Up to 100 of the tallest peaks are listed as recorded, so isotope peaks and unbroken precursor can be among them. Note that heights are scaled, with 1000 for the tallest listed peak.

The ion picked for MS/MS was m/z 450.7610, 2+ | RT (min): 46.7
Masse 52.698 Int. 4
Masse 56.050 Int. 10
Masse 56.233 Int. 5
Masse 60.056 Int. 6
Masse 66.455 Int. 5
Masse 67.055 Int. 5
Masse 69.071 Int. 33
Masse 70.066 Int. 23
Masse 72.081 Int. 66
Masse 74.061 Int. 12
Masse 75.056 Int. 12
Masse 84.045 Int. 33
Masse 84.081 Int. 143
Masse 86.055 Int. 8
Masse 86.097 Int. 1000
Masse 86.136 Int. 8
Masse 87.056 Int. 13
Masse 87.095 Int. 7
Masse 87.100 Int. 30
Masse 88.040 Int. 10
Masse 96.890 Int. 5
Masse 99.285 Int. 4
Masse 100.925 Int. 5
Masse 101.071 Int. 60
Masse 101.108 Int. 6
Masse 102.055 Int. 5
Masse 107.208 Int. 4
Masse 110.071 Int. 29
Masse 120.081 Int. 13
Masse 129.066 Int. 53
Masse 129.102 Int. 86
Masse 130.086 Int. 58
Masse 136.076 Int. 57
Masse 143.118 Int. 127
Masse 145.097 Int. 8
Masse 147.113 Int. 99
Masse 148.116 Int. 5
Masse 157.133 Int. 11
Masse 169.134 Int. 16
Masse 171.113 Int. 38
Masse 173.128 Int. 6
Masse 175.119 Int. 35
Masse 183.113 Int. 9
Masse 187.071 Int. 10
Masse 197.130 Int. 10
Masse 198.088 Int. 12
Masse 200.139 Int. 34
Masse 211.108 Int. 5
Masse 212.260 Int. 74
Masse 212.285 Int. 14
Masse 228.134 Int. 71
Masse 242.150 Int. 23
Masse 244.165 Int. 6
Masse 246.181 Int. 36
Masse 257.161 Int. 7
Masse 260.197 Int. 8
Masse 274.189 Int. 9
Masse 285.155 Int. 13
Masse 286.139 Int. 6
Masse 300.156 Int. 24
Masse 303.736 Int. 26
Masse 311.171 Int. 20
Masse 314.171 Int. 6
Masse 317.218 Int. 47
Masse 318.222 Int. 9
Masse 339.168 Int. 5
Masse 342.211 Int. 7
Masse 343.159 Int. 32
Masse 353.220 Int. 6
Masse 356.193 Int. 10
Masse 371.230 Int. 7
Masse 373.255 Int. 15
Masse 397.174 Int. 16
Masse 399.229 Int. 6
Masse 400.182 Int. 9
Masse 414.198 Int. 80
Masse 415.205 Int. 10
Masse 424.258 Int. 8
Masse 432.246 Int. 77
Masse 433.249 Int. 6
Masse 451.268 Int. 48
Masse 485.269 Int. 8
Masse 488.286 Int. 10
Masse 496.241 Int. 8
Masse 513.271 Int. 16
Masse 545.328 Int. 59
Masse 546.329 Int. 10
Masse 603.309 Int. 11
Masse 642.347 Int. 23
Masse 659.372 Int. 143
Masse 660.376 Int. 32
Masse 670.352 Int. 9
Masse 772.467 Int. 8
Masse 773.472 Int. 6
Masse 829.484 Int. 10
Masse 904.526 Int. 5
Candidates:
* AGINLDAVK, probability 0.99
Calculated monoisotopic mass: 899.5076 Da
Mass error: -0.2 ppm
Cleavages seen: 8 of 8
From protein: UPF0210 protein R53137_KAKDMLNK_00637 (R53137_KAKDMLNK_00637, A0ABN9YPW0)
Protein positions: 154-162
Protein's organism: Fructobacillus tropaeoli
Neutral mass: 899.507 Da
Order not shown by the fragments: none
Fragment matches: 72.081: immonium V, 84.081: immonium K-NH3, 86.097: immonium L/I, 87.056: immonium N, 88.040: immonium D, 101.071: a(2), 101.108: immonium K, 129.066: b(2), 129.102: y(1)-H2O, 130.086: y(1)-NH3, 143.118: internal GI-CO, 147.113: y(1), 148.116: y(1) isotope, 171.113: internal GI, 187.071: internal DA, 200.139: internal IN-CO, 228.134: internal IN, 242.150: b(3), 246.181: y(2), 285.155: internal GIN, 286.139: internal DAV, 300.156: internal LDA, 317.218: y(3), 318.222: y(3) isotope, 339.168: b(4)-NH3, 343.159: internal NLD, 356.193: b(4), 414.198: internal NLDA, 415.205: internal NLDA isotope, 432.246: y(4), 433.249: y(4) isotope, 545.328: y(5), 546.329: y(5) isotope, 642.347: y(6)-NH3, 659.372: y(6), 660.376: y(6) isotope, 829.484: y(8)

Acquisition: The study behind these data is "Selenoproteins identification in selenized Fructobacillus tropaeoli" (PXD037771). Organism of origin: Fructobacillus tropaeoli. Recorded for this sample: strain: CRL 2034; material: cell-free extract; medium: MRSf; time: 24 h growth; extract: size-exclusion chromatography selenium peak fraction, trypsin digest. enzyme=trypsin. How were the spectra acquired? On Q Exactive HF, using HCD.